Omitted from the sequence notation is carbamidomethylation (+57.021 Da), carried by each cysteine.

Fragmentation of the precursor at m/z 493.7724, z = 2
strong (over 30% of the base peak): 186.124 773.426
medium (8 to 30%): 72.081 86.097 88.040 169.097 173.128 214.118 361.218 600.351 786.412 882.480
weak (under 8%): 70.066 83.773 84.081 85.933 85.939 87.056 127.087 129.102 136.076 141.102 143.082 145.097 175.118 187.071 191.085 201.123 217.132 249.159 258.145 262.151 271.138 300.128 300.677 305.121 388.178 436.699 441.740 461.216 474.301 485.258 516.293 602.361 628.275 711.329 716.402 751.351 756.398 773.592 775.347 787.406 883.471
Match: NVGNQIVSR
Estimated confidence: near certain, 99%
Theoretical neutral mass: 985.5305 Da
Matched intensity: 63%
Protein: Tyrosinase copper-binding domain-containing protein (PSYICH_LOCUS2862, A0A9P0CNQ5)
Precursor neutral mass: 985.530 Da
Annotation: y(1) = 175.118 | y(2) = 262.151 | y(3) = 361.218 | y(4) = 474.301 | y(5) = 602.361 | y(6) = 716.402 | y(7) = 773.426 | b(2) = 214.118 | b(3) = 271.138 | y(7)-NH3 = 756.398 | a(1) = 87.056 | a(2) = 186.124 | parent-NH3^2 = 485.258 | int. GNQ = 300.128 | imm V = 72.081 | imm L/I = 86.097

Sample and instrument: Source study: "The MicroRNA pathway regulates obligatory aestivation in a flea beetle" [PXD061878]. The sample analysed here came from Psylliodes chrysocephalus. Conditions of this sample: material: whole body, adult females (pool of 4). The proteins were cleaved with trypsin. MS/MS on Q Exactive, fragmentation by HCD.